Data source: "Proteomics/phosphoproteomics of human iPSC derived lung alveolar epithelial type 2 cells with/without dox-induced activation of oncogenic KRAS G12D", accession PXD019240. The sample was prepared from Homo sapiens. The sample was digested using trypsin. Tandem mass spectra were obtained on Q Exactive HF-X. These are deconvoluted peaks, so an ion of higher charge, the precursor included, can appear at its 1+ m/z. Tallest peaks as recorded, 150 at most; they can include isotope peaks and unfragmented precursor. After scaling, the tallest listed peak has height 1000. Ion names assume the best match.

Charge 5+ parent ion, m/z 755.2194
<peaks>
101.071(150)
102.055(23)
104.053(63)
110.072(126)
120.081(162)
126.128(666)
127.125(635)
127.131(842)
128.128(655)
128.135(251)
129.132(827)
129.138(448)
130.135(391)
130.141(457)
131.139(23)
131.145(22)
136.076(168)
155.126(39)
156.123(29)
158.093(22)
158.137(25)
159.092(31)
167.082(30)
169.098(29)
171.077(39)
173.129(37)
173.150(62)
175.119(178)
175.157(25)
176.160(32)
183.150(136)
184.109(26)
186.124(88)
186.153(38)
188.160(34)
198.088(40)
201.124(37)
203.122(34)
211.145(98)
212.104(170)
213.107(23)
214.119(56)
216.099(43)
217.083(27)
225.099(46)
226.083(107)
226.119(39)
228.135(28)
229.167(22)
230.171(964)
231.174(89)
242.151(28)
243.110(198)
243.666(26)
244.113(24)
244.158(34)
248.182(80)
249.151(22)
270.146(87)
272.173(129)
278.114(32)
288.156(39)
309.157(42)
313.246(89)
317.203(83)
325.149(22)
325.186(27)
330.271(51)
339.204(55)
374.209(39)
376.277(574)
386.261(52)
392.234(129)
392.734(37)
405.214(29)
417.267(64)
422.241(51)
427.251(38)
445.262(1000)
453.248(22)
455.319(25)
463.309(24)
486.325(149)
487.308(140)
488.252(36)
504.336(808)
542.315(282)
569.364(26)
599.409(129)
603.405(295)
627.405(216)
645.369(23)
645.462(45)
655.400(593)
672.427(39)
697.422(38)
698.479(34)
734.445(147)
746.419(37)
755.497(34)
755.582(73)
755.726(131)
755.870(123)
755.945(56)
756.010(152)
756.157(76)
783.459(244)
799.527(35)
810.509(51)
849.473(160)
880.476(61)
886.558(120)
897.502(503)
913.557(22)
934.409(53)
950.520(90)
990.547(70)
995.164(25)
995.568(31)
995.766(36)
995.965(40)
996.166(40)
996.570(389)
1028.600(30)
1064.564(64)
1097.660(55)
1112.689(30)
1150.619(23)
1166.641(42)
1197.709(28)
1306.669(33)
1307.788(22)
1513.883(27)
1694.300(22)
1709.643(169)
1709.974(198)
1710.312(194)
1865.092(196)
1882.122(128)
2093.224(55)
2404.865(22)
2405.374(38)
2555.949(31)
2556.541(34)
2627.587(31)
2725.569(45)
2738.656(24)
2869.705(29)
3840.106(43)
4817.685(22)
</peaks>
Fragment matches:
y1: 376.28
y2: 504.34
y3: 603.41
y4: 734.45
y5: 849.47
y6: 950.52
y7: 1064.56
y9: 1306.67
b1: 317.20
b2: 445.26
b3: 542.32
b4: 655.40
b5: 783.46
b6: 897.50
b7: 996.57
b13: 1882.12
b15: 2093.22
y2-18: 486.33
y2-17: 487.31
y2-17^2: 244.16
b2-18: 427.25
b6-17: 880.48
b9-18: 1166.64
b13-17: 1865.09
a2: 417.27
a4: 627.41
internal-TV-28: 173.13
internal-PL-28: 183.15
internal-PN-28: 184.11
internal-NV-28: 186.12
internal-NT-18: 198.09
internal-TV: 201.12
internal-PL: 211.15
internal-PN: 212.10
internal-NV: 214.12
internal-NT: 216.10
internal-TD: 217.08
internal-QP: 226.12
internal-VQ: 228.14
internal-LQ: 242.15
internal-QN: 243.11
internal-VST-18: 270.15
internal-YN: 278.11
internal-VST: 288.16
internal-PNP: 309.16
internal-NPL: 325.19
internal-QPL: 339.20
internal-PLY: 374.21
internal-PNPL: 422.24
internal-PLQN: 453.25
internal-K(+229.16)P: 455.32
internal-NPLY: 488.25
internal-K(+229.16)PN: 569.36
internal-LQK(+229.16): 599.41
internal-QK(+229.16)PN: 697.42
internal-VLQK(+229.16): 698.48
immonium Q: 101.07
immonium M: 104.05
immonium Y: 136.08
whole tag: 230.17
tag reporter: 126.13
tag reporter: 127.13
tag reporter: 127.13
tag reporter: 128.13
tag reporter: 128.14
tag reporter: 129.13
tag reporter: 129.14
tag reporter: 130.14
tag reporter: 130.14
tag reporter: 131.14
tag reporter: 131.15
internal-PN+i: 213.11
whole tag+i: 231.17
internal-QN+i: 244.11
Possible identities: {"(+229.16)-SQPLQNVSTVLQK(+229.16)PNPLYNQNTDMVQK(+229.16)": "almost certain, 99%"}
Modified residues: a TMT 6/10/11-plex tag on the N-terminus, a TMT 6/10/11-plex tag on K13 and a TMT 6/10/11-plex tag on K27 | Mass error: +0.2 ppm | Share of listed intensity explained: 78% | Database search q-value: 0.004 | Protein match: Isoform 2 of Clathrin interactor 1 (CLINT1, Q14677-2) | Location: 441-467 | Taxon: Homo sapiens | Observed mass: 3771.061 Da | Order not shown by the fragments: S8-K13, P14-N15, P16-Y18, N19-Q20